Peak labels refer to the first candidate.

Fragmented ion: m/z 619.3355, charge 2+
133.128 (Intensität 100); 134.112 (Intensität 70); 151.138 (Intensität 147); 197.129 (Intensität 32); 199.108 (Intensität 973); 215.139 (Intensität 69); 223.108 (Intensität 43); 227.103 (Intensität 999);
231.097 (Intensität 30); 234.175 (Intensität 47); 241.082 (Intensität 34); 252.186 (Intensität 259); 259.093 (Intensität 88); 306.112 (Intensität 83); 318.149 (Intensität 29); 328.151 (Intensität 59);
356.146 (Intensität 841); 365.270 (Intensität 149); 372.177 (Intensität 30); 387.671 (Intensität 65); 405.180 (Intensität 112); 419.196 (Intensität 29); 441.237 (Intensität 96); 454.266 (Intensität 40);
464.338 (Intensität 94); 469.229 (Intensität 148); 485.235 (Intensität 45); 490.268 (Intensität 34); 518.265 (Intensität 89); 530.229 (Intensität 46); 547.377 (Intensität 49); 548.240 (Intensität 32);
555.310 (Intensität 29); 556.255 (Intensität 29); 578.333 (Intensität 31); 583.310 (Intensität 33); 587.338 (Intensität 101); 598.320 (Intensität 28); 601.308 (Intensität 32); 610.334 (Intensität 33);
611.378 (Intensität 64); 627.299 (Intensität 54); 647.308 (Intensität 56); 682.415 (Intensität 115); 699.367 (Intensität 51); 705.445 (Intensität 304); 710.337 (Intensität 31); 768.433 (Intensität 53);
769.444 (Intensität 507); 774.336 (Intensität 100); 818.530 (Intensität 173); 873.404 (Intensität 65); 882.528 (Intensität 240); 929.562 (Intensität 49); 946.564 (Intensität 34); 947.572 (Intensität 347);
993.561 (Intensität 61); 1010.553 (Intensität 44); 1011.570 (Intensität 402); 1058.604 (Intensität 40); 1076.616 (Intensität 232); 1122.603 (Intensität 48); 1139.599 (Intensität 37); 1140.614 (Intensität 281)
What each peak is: y1 +K(+4) at 151.138, y2 +T at 252.186, y3 +I at 365.270, y4 +V at 464.338, y9 at 1011.570, y10 +E at 1140.614, b2 +PE at 227.103, b7 at 774.336, b8 +V at 873.404, y1-H2O at 133.128, y1-NH3 at 134.112, y2-H2O at 234.175, y5-H2O at 547.377, y9-H2O at 993.561, y10-H2O at 1122.603, a2 at 199.108, precursor-H2O++ at 610.334, internal IT-H2O at 197.129, internal IT at 215.139
Proposed sequence: PEMDLSTVITK(+4) (75%)
Precursor neutral mass: 1236.656 Da

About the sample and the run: Sample source (organism): Homo sapiens. Experimental condition: strain: HAP1; material: cells; dose: 5 µM; time: 4 hours; extract: diGly (ubiquitin remnant) peptide enrichment. Enzymatic digestion was performed using trypsin. The fragmentation method was HCD, and the measurements were made on Q Exactive Plus.